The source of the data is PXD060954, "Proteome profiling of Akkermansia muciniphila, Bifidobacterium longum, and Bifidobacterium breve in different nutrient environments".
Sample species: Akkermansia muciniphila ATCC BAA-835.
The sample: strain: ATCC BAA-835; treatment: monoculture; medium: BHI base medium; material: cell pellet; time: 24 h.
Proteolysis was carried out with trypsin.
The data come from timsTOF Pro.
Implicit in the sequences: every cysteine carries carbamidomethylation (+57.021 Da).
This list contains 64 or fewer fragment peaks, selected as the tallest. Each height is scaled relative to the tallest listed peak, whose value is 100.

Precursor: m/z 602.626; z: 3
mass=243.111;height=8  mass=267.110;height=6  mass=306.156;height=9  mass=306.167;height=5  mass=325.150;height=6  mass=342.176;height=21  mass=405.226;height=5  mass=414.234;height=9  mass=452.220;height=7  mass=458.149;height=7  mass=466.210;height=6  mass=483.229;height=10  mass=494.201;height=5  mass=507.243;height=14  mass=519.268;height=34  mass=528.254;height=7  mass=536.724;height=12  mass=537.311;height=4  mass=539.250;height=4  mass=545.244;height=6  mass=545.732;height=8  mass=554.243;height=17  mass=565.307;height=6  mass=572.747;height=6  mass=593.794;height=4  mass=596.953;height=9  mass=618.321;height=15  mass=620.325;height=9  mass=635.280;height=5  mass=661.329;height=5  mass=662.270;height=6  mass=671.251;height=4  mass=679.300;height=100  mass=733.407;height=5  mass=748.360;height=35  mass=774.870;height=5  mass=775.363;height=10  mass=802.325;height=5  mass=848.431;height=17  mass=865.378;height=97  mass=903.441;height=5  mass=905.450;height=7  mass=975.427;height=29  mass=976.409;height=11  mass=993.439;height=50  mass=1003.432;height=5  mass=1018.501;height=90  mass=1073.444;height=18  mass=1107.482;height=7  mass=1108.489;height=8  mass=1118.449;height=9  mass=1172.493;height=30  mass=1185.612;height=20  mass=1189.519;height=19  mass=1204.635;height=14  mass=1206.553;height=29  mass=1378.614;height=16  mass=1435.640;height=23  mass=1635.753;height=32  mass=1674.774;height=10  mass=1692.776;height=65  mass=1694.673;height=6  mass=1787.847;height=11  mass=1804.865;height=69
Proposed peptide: LGSIGHLGCYSFHETK [firm, 99%]
Modifications: only the fixed ones; Chemical formula: C80H120N22O24S; Monoisotopic mass: 1804.8567 Da; Share of listed intensity explained: 19%; Cleavages seen: 8 of 15; Order taken from the database: L7-Y10, F12-K16
Fragment annotation: 1692.776: y15 | 748.360: y6 | 1635.753: y14 | 1435.640: y12 | 1378.614: y11 | 1674.774: y15-H2O | 596.953: precursor-NH3³⁺ | 565.307: b6 | 774.870: y13²⁺ | 661.329: y5 | 537.311: a6